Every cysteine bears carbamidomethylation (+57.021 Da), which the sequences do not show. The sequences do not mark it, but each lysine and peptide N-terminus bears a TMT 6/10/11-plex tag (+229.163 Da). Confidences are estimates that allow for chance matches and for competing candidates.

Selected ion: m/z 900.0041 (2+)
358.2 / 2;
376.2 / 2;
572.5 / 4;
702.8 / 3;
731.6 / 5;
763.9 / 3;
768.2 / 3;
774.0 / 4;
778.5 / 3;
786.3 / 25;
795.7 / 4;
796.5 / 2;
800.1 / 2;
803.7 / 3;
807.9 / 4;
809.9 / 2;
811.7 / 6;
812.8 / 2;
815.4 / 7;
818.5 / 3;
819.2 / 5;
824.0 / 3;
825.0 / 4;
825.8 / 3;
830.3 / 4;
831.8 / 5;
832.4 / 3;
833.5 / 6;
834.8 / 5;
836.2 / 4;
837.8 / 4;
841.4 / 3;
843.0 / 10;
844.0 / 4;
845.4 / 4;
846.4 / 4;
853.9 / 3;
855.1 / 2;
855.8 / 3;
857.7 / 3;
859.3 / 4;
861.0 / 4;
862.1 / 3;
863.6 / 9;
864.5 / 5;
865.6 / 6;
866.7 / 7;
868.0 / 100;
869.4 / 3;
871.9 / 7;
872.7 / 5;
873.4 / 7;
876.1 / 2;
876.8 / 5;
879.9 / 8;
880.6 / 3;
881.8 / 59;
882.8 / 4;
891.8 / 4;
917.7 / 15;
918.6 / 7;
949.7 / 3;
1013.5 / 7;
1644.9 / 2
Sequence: none found
Measured neutral mass: 1797.994 Da

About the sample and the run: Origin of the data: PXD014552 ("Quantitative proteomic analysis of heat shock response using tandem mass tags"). This one is from Saccharomyces cerevisiae. Sample details: run type: fraction series; method: TMT 2-plex, multinotch SPS-MS3, Orbitrap Fusion; fraction: super-fraction 12. Fragment masses are of low resolution, good to about 0.5 m/z.